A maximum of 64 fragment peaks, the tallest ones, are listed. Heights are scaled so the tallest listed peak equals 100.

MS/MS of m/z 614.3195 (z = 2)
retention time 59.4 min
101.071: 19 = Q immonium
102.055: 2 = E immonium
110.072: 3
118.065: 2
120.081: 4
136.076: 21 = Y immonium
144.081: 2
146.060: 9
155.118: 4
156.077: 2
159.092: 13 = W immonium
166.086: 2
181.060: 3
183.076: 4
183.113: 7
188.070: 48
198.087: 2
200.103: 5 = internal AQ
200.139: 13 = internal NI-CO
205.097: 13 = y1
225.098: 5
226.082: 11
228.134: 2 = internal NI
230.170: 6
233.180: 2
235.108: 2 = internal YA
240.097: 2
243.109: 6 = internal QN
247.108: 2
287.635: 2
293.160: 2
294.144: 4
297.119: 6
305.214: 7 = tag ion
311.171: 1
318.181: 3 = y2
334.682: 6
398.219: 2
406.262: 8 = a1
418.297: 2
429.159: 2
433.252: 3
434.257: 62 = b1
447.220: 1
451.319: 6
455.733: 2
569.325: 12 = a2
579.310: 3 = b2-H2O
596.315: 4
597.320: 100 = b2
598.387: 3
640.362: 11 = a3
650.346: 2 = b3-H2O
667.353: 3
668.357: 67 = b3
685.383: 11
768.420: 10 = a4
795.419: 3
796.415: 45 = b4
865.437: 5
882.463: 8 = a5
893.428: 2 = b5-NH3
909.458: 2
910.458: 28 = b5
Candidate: (tmtpro)-EYAQNIW
Confidence in the match: 99%
Mods: a TMTpro tag on the N-terminus
Elemental formula: C51[13C]7H83N11[15N]2O16
Monoisotopic mass: 1226.6256 Da
Error: -1.0 ppm
Bond coverage: 6 of 6
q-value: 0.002
Organism: Homo sapiens
Neutral mass: 1226.624 Da
Cleavage: one end was not made by the enzyme
Order taken from the database: none

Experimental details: Source species: Homo sapiens. Recorded for this sample: strain: PC3; fraction: 7. Proteins were proteolysed with trypsin. How were the spectra acquired? On Q Exactive, using HCD.